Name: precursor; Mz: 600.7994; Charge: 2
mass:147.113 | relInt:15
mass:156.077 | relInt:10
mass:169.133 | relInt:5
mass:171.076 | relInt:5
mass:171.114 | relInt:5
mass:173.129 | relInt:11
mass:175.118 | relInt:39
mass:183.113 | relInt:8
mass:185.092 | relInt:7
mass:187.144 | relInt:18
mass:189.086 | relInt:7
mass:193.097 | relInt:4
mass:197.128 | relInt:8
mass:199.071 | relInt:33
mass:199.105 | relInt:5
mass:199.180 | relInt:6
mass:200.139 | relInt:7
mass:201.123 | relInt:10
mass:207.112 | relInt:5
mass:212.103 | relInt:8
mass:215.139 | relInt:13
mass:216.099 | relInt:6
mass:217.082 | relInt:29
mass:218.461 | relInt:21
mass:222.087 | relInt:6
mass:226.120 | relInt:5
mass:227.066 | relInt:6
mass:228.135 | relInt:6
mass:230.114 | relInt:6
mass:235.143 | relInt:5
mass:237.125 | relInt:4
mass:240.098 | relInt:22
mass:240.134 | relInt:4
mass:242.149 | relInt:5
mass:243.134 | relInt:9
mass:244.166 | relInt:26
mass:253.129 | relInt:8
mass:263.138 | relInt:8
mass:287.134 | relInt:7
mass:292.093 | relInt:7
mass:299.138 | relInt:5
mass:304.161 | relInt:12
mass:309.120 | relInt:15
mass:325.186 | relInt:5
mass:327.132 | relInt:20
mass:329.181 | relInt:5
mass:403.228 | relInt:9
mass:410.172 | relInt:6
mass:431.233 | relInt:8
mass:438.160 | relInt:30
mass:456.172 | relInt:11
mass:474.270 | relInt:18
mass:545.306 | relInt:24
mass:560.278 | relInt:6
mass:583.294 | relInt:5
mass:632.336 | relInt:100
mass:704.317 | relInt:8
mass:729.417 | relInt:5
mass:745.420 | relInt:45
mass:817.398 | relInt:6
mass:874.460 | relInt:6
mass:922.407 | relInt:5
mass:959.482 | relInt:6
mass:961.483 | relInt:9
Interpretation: (-17.03)-QQSEISAAVER
Chance of being right: 0.90
Chemical formula: C49H81N15O20 | Calculated monoisotopic mass: 1199.5782 Da | Precursor mass error: +5.0 ppm | Cleavages seen: 9 of 10 | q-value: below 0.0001 | Protein's organism: Homo sapiens
Annotation:
mass:147.113 | relInt:15 | ion:none
mass:156.077 | relInt:10 | ion:none
mass:169.133 | relInt:5 | ion:none
mass:171.076 | relInt:5 | ion:none
mass:171.114 | relInt:5 | ion:internal-AV
mass:173.129 | relInt:11 | ion:internal-IS-CO
mass:175.118 | relInt:39 | ion:y1
mass:183.113 | relInt:8 | ion:internal-IS-H2O
mass:185.092 | relInt:7 | ion:none
mass:187.144 | relInt:18 | ion:none
mass:189.086 | relInt:7 | ion:internal-SE-CO
mass:193.097 | relInt:4 | ion:none
mass:197.128 | relInt:8 | ion:none
mass:199.071 | relInt:33 | ion:internal-SE-H2O
mass:199.105 | relInt:5 | ion:none
mass:199.180 | relInt:6 | ion:none
mass:200.139 | relInt:7 | ion:none
mass:201.123 | relInt:10 | ion:internal-IS
mass:207.112 | relInt:5 | ion:none
mass:212.103 | relInt:8 | ion:a2
mass:215.139 | relInt:13 | ion:internal-EI-CO
mass:216.099 | relInt:6 | ion:internal-QS
mass:217.082 | relInt:29 | ion:internal-SE
mass:218.461 | relInt:21 | ion:none
mass:222.087 | relInt:6 | ion:b2-H2O
mass:226.120 | relInt:5 | ion:none
mass:227.066 | relInt:6 | ion:none
mass:228.135 | relInt:6 | ion:none
mass:230.114 | relInt:6 | ion:internal-SAA
mass:235.143 | relInt:5 | ion:none
mass:237.125 | relInt:4 | ion:none
mass:240.098 | relInt:22 | ion:b2
mass:240.134 | relInt:4 | ion:none
mass:242.149 | relInt:5 | ion:internal-AAV
mass:243.134 | relInt:9 | ion:internal-EI
mass:244.166 | relInt:26 | ion:none
mass:253.129 | relInt:8 | ion:none
mass:263.138 | relInt:8 | ion:none
mass:287.134 | relInt:7 | ion:y2-NH3
mass:292.093 | relInt:7 | ion:none
mass:299.138 | relInt:5 | ion:a3
mass:304.161 | relInt:12 | ion:y2
mass:309.120 | relInt:15 | ion:b3-H2O
mass:325.186 | relInt:5 | ion:none
mass:327.132 | relInt:20 | ion:b3
mass:329.181 | relInt:5 | ion:internal-SAAV
mass:403.228 | relInt:9 | ion:y3
mass:410.172 | relInt:6 | ion:none
mass:431.233 | relInt:8 | ion:none
mass:438.160 | relInt:30 | ion:b4-H2O
mass:456.172 | relInt:11 | ion:b4
mass:474.270 | relInt:18 | ion:y4
mass:545.306 | relInt:24 | ion:y5
mass:560.278 | relInt:6 | ion:none
mass:583.294 | relInt:5 | ion:none
mass:632.336 | relInt:100 | ion:y6
mass:704.317 | relInt:8 | ion:none
mass:729.417 | relInt:5 | ion:none
mass:745.420 | relInt:45 | ion:y7
mass:817.398 | relInt:6 | ion:none
mass:874.460 | relInt:6 | ion:y8
mass:922.407 | relInt:5 | ion:none
mass:959.482 | relInt:6 | ion:none
mass:961.483 | relInt:9 | ion:y9

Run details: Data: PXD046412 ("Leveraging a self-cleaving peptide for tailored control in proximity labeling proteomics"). Sample organism: Homo sapiens. The study tests a T2A self-cleaving peptide and a non-cleavable mutant as matched controls for TurboID proximity labeling, so that the protein of interest is present in both experimental and control setups. It is applied to find interactors of the glucocorticoid receptor and the SARS-CoV-2 nucleocapsid and NSP7 proteins in doxycycline-inducible human cells. The sample: material: cells; extract: streptavidin pull-down of biotinylated proteins. Proteins were cut into peptides with trypsin. Analysis was carried out on Q Exactive HF. Fragment peaks have been charge-reduced to 1+ wherever their charge could be determined.